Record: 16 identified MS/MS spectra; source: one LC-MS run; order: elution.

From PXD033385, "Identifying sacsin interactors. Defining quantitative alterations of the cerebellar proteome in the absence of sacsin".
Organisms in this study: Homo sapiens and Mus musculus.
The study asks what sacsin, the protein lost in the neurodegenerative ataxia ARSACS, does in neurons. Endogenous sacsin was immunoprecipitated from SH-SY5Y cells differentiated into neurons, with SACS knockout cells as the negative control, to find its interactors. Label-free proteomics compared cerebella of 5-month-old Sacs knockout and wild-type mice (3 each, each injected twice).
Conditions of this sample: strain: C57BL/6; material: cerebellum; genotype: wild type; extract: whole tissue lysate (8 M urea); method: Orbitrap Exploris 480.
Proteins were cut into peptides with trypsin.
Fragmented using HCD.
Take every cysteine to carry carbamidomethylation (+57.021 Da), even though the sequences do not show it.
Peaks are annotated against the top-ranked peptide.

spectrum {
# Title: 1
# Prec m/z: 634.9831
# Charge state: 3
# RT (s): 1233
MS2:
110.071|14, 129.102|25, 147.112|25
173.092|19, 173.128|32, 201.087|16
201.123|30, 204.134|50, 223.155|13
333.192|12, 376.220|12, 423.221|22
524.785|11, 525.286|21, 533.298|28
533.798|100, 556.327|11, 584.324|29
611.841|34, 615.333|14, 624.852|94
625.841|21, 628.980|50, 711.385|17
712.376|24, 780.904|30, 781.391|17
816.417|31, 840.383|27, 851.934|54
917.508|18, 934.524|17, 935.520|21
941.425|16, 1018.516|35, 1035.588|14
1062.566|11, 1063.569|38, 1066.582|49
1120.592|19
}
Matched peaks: {"y3": 333.192, "y7": 840.383, "y8": 941.425, "y12(2+)": 712.376, "y13(2+)": 780.904, "y14(2+)": 816.417, "y15(2+)": 851.934, "b2": 201.087, "b10": 1063.569, "b8-H2O(2+)": 423.221, "a2": 173.092, "precursor-H2O(3+)": 628.980, "imm. H": 110.071}
Assignment: EAAAHRVQVTSQEYSAR (0.90)

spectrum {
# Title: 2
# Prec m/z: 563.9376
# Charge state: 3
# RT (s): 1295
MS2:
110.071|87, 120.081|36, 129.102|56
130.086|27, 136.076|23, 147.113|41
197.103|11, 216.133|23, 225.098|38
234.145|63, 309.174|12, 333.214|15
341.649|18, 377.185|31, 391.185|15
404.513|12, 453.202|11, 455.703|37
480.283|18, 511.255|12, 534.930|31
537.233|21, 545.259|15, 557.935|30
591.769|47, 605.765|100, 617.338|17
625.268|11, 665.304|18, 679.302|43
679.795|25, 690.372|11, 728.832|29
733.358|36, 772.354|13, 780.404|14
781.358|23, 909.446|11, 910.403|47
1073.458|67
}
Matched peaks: {"y1": 147.113, "y2": 234.145, "y3": 333.214, "y4": 480.283, "y5": 617.338, "y5(2+)": 309.174, "y6": 780.404, "y7": 909.446, "y12(2+)": 733.358, "y13(3+)": 534.930, "b2": 225.098, "b5": 625.268, "b6(2+)": 341.649, "b7": 781.358, "b7(2+)": 391.185, "b8": 910.403, "b8(2+)": 455.703, "b9": 1073.458, "b9(2+)": 537.233, "b10(2+)": 605.765, "b11(2+)": 679.302, "b12(2+)": 728.832, "b13(2+)": 772.354, "y1-H2O": 129.102, "y1-NH3": 130.086, "y2-H2O": 216.133, "a2": 197.103, "precursor-H2O(3+)": 557.935, "imm. H": 110.071, "imm. F": 120.081, "imm. Y": 136.076}
Assignment: SHERDGVEYHFVSK (0.99)

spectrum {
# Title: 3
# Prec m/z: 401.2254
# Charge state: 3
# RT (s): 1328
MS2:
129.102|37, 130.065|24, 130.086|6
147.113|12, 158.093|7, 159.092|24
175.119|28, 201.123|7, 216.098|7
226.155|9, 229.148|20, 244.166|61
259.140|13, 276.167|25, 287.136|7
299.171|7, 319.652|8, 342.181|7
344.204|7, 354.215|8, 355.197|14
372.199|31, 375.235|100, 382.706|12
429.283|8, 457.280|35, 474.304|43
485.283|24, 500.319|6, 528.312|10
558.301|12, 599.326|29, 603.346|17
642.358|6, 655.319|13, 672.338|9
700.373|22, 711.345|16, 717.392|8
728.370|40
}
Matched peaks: {"y1": 175.119, "y2": 276.167, "y3": 375.235, "y4": 474.304, "y5": 603.346, "y6": 717.392, "b4": 372.199, "b5": 485.283, "b6": 599.326, "b7": 728.370, "y1-NH3": 158.093, "y2-NH3": 259.140, "y4-NH3": 457.280, "b7-NH3": 711.345, "a4": 344.204, "a7": 700.373, "int(VT)": 201.123, "int(AIN)": 299.171}
Assignment: GRSAINEVVTR (0.99)

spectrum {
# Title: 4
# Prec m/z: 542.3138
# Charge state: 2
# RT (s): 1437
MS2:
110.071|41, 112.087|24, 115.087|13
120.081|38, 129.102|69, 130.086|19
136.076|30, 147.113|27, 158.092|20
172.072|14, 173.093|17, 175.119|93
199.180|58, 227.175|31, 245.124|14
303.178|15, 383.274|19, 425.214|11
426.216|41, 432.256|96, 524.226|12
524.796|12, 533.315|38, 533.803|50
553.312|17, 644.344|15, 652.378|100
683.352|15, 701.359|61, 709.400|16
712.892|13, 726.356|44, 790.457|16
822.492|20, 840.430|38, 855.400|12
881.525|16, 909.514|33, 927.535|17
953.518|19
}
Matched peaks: {"y1": 175.119, "y4": 432.256, "y7": 701.359, "b2": 227.175, "b3": 383.274, "b6": 652.378, "b7": 709.400, "b9": 909.514, "y1-NH3": 158.092, "y2-NH3": 245.124, "y7-H2O": 683.352, "y8-NH3": 840.430, "y9-NH3": 953.518, "a2": 199.180, "a9": 881.525, "precursor-H2O(2+)": 533.315, "precursor-NH3(2+)": 533.803, "imm. R-NH3": 112.087}
Assignment: ILRGPDGLSR (0.90)

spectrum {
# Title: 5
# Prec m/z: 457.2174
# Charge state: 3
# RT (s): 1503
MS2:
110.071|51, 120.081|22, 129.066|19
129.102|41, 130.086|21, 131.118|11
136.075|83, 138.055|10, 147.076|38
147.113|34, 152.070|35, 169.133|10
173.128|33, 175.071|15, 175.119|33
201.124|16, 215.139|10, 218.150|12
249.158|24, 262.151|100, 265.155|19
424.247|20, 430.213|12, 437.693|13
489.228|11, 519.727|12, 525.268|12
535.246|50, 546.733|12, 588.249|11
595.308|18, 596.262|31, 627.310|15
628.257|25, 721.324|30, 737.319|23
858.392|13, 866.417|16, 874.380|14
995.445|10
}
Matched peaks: {"y1": 147.113, "y4": 525.268, "y7": 866.417, "b2": 175.071, "y1-H2O": 129.102, "y1-NH3": 130.086, "y8-H2O(2+)": 489.228, "a2": 147.076, "imm. H": 110.071, "imm. F": 120.081, "imm. Y": 136.075}
Assignment: SSSLEGFHSQYK (0.90)

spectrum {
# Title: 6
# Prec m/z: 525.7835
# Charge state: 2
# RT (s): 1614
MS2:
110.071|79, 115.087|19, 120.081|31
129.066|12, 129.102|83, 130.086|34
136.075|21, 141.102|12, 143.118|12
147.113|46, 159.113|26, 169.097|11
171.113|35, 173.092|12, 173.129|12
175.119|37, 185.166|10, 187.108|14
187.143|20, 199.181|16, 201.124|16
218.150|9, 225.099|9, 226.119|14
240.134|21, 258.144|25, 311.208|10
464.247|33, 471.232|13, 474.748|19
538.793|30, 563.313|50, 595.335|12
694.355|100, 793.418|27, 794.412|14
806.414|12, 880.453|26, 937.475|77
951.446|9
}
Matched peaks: {"y1": 175.119, "y4": 464.247, "y5": 563.313, "y6": 694.355, "y7": 793.418, "y8": 880.453, "y9": 937.475, "b2": 171.113, "b3": 258.144, "b3-H2O": 240.134, "a2": 143.118, "int(SV-CO)": 159.113, "int(SV-H2O)": 169.097, "int(VT-CO)": 173.129, "int(SV)": 187.108, "int(VT)": 201.124}
Assignment: IGSVMVTTSR (0.99)

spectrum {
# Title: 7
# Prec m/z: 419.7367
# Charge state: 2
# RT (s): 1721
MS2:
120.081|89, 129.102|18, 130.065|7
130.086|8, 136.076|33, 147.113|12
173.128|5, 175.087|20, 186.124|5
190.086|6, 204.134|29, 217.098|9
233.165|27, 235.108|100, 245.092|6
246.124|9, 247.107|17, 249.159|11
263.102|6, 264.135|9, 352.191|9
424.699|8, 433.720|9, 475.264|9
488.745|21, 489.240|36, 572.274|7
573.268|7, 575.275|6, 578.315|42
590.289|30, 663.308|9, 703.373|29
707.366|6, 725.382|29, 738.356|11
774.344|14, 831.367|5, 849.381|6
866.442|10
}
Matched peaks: {"y1": 147.113, "y6": 578.315, "y7": 725.382, "y1-H2O": 129.102, "y1-NH3": 130.086, "y7-H2O": 707.366, "a2": 233.165, "imm. F": 120.081}
Assignment: LFSSSGLK (0.90)
Probably mixed in: DFQYIDRDGK, 3+, precursor 419.53. Ions: y2 204.134, b2 263.102, y4 475.264, y5 590.289, y6 703.373, y7 866.442

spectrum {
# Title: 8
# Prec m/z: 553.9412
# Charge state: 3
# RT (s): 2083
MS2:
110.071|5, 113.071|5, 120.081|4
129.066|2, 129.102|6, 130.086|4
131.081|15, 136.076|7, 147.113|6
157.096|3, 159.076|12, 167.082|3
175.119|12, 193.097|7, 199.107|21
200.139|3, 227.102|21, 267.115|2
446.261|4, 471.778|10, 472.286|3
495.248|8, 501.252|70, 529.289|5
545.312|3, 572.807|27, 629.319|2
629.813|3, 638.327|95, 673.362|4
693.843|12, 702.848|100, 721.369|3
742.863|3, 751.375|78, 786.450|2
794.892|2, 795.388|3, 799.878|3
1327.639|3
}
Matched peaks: {"y1": 175.119, "y5": 673.362, "y6": 786.450, "y7(2+)": 471.778, "y8(2+)": 529.289, "y9(2+)": 572.807, "y10(2+)": 638.327, "y11(2+)": 702.848, "y12(2+)": 751.375, "y12(3+)": 501.252, "y13(2+)": 794.892, "b2": 159.076, "y10-H2O(2+)": 629.319, "y10-NH3(2+)": 629.813, "y11-H2O(2+)": 693.843, "y12-NH3(2+)": 742.863, "a2": 131.081, "int(PE-CO)": 199.107, "int(PE)": 227.102, "y13(2+) 13C": 795.388}
Assignment: ASPEMSDRIQQLER (0.99)

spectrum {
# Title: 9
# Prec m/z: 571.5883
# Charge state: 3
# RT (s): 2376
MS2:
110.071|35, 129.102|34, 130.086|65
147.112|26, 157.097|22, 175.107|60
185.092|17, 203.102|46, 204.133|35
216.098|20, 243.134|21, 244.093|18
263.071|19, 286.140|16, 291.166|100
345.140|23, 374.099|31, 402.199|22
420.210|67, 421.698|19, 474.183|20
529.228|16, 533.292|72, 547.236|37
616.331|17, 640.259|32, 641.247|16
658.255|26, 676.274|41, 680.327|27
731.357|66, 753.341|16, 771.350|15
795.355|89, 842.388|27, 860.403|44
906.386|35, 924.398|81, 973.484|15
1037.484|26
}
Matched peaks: {"y1": 147.112, "y2": 204.133, "y3": 291.166, "y4": 420.210, "y5": 533.292, "y6": 680.327, "y7": 795.355, "y8": 924.398, "y9": 1037.484, "b2": 203.102, "b5": 547.236, "b6": 676.274, "y1-H2O": 129.102, "y1-NH3": 130.086, "y4-H2O": 402.199, "y6-CH4SO": 616.331, "y7-CH4SO": 731.357, "y8-CH4SO": 860.403, "y8-H2O": 906.386, "y9-CH4SO": 973.484, "b2-H2O": 185.092, "b3-H2O": 286.140, "b5-H2O": 529.228, "b7-H2O": 771.350, "a2": 175.107, "int(TN)": 216.098, "int(EL)": 243.134, "int(NE)": 244.093, "int(DM[+15.9949])": 263.071, "int(TNE)": 345.140, "int(TNEE)": 474.183}
Assignment: TTTNEELEDM[+15.9949]LESGK (0.99)

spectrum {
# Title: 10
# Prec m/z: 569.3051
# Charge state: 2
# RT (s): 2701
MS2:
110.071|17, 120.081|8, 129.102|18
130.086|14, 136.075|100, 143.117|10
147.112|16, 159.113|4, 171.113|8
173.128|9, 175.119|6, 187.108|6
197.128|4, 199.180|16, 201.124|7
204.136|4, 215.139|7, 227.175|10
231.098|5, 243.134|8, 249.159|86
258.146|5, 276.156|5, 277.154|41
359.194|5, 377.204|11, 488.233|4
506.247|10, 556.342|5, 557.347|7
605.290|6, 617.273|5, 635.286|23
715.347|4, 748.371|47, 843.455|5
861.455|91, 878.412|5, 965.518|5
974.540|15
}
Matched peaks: {"y1": 147.112, "y2": 276.156, "y3": 377.204, "y4": 506.247, "y5": 635.286, "y6": 748.371, "y7": 861.455, "y8": 974.540, "b2": 277.154, "y1-H2O": 129.102, "y1-NH3": 130.086, "y2-H2O": 258.146, "y3-H2O": 359.194, "y4-H2O": 488.233, "y5-H2O": 617.273, "a2": 249.159, "int(LL-CO)": 199.180, "int(LE-CO)": 215.139, "int(LL)": 227.175, "int(ET)": 231.098, "int(LE)": 243.134, "imm. Y": 136.075}
Assignment: YLLLEETEK (0.99)

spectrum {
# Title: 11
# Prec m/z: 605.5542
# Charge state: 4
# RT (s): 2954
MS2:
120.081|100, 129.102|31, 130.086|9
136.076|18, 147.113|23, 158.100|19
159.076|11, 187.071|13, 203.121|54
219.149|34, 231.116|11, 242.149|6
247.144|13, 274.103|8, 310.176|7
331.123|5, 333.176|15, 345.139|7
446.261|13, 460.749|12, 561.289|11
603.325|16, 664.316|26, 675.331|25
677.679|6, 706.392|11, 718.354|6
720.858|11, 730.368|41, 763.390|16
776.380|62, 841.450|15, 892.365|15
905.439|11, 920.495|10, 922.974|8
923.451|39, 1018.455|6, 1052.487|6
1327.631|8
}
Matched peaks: {"y1": 147.113, "y2": 310.176, "y12": 1327.631, "y12(2+)": 664.316, "y13(2+)": 720.858, "y15(2+)": 841.450, "y16(2+)": 922.974, "y18(3+)": 677.679, "y20(3+)": 730.368, "y21(3+)": 763.390, "b2": 231.116, "y1-H2O": 129.102, "y1-NH3": 130.086, "a2": 203.121, "int(SA)": 159.076, "int(AD)": 187.071, "int(SAD)": 274.103, "int(SADA)": 345.139, "imm. F": 120.081, "imm. Y": 136.076}
Assignment: MVSADAYKIIPGSRADFSEAYK (0.90)
Probably mixed in: VFGEESNEFTNDLGEK, 3+, precursor 605.61. Ions: b2 247.144, y3 333.176, y4 446.261, y5 561.289, y6 675.331, y7 776.380, b8 892.365, y8 923.451, y9 1052.487

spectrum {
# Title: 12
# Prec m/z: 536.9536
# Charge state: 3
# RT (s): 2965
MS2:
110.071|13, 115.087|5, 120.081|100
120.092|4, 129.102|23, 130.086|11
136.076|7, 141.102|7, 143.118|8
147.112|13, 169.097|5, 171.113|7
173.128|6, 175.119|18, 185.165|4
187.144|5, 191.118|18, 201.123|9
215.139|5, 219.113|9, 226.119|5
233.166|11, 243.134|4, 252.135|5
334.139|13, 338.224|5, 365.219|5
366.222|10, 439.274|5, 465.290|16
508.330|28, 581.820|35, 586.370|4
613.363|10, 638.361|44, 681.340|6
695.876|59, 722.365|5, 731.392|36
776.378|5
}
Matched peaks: {"y1": 175.119, "y5": 586.370, "y10(2+)": 581.820, "y11(2+)": 638.361, "y12(2+)": 695.876, "y13(2+)": 731.392, "b2": 219.113, "b3": 334.139, "a2": 191.118, "int(LG-CO)": 143.118, "int(LG)": 171.113, "imm. F": 120.081}
Assignment: FADLGTFRDQAIVR (0.90)

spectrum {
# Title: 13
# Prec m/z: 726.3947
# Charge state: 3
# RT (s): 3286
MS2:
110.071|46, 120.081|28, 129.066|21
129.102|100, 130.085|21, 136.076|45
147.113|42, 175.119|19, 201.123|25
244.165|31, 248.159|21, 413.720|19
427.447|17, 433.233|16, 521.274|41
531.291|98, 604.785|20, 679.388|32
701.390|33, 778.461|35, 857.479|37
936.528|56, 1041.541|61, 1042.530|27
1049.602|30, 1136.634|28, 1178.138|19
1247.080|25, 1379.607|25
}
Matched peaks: {"y1": 147.113, "y2": 248.159, "y4": 531.291, "y6": 701.390, "y9": 1041.541, "y9(2+)": 521.274, "b6": 679.388, "b7": 778.461, "b9": 936.528, "b10": 1049.602, "b11": 1136.634, "y1-H2O": 129.102, "y1-NH3": 130.085, "int(VT)": 201.123}
Assignment: SRQPPLVTGISPNEGIPWTK (0.90)

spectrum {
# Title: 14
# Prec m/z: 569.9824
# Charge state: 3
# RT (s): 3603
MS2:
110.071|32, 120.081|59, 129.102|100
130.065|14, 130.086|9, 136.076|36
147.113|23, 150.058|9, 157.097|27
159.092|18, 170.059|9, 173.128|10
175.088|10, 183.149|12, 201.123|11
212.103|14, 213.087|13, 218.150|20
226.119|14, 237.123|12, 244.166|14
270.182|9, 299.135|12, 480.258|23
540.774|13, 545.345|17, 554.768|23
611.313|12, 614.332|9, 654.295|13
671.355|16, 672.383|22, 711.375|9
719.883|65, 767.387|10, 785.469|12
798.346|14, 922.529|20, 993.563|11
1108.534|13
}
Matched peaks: {"y1": 147.113, "y2": 218.150, "y6": 672.383, "y7": 785.469, "y8": 922.529, "y9": 993.563, "y11(2+)": 614.332, "y12(2+)": 671.355, "y13(2+)": 719.883, "y13(3+)": 480.258, "b2": 157.097, "b3": 270.182, "y1-NH3": 130.086, "y2-NH3": 201.123, "y13-NH3(2+)": 711.375, "a2": 129.102, "int(PN)": 212.103, "int(PNS)": 299.135, "int(PNSFAH)": 654.295, "imm. H": 110.071, "imm. F": 120.081}
Assignment: GVIPNSFAHIFGHIAK (0.99)

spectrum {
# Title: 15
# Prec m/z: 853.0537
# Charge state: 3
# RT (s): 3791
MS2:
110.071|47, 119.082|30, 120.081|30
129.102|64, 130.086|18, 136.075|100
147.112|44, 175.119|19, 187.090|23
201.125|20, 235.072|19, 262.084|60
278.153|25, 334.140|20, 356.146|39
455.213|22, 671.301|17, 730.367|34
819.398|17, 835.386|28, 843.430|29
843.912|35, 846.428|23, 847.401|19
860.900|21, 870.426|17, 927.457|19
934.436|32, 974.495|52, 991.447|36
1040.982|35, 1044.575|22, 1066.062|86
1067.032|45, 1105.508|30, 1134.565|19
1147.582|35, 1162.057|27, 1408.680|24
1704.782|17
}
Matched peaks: {"y1": 147.112, "y2": 278.153, "y14": 1704.782, "y15(2+)": 934.436, "y16(2+)": 991.447, "y17(2+)": 1040.982, "y18(2+)": 1105.508, "y19(2+)": 1162.057, "b2": 235.072, "y1-H2O": 129.102, "y1-NH3": 130.086, "imm. Y": 136.075}
Assignment: SM[+15.9949]LEVNYPMENGIVRNWDDMK (0.90)

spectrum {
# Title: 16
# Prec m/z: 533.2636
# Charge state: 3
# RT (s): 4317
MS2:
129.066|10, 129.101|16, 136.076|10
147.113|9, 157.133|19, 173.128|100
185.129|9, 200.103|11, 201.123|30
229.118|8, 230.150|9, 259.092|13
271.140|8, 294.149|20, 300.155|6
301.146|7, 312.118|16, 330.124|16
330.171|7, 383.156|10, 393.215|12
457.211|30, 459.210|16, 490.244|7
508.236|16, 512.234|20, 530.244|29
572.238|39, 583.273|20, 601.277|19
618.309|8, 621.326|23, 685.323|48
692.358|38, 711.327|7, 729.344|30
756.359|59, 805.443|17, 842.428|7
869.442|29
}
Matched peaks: {"y1": 147.113, "y2": 294.149, "y3": 457.211, "y4": 572.238, "y5": 685.323, "y6": 756.359, "y7": 869.442, "b2": 201.123, "b3": 330.171, "b4": 459.210, "b5": 530.244, "b6": 601.277, "b7": 729.344, "b8": 842.428, "y1-H2O": 129.101, "y2-CH4SO": 230.150, "y3-CH4SO": 393.215, "y4-CH4SO": 508.236, "y5-CH4SO": 621.326, "y6-CH4SO": 692.358, "y7-CH4SO": 805.443, "y8-H2O(2+)": 490.244, "b5-H2O": 512.234, "b6-H2O": 583.273, "b7-H2O": 711.327, "a2": 173.128, "int(LA-CO)": 157.133, "int(LA)": 185.129, "int(AQ)": 200.103, "int(VE)": 229.118, "int(EE)": 259.092, "int(AAQ)": 271.140, "int(ALD)": 300.155, "imm. Y": 136.076}
Assignment: TVEEAAQLALDYM[+15.9949]K (0.99)